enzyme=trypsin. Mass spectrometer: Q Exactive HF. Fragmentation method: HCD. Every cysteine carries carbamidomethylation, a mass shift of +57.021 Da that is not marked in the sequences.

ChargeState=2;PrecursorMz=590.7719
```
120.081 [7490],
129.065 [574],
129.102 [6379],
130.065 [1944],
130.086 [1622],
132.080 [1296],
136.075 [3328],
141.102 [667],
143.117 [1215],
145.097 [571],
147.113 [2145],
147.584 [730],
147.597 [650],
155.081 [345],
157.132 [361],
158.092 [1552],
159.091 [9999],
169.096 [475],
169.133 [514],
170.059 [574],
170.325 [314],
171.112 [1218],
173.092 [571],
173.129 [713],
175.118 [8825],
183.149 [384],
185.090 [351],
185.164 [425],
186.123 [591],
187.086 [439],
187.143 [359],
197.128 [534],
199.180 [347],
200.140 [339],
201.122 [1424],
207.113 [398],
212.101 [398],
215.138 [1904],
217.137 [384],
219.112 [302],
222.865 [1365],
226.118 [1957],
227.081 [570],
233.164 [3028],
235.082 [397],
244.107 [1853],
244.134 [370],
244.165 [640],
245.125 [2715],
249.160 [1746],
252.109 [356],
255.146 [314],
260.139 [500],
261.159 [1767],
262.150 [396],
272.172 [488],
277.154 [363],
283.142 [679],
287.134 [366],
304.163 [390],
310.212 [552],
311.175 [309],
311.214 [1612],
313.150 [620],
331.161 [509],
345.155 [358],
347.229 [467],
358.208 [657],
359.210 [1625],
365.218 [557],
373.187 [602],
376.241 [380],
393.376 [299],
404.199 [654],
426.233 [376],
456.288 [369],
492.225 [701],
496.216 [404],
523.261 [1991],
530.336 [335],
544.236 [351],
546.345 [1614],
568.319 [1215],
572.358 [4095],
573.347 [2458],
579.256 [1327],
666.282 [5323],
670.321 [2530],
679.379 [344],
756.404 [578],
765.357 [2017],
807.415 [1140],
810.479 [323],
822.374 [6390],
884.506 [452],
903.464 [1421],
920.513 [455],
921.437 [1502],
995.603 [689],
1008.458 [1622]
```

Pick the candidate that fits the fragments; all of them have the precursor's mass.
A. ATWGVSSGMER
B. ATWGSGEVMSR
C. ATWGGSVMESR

Chosen: A (ATWGVSSGMER).

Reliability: high
Peak annotations: {"y1": 175.118, "y2": 304.163, "y4": 492.225, "y5": 579.256, "y6": 666.282, "y7": 765.357, "y8": 822.374, "y9": 1008.458, "b2": 173.092, "y1-NH3": 158.092, "y2-NH3": 287.134, "y9-NH3++": 496.216, "b2-H2O": 155.081, "a2": 145.097, "int. GVSS": 331.161, "int. TWG": 345.155, "imm(W)": 159.091}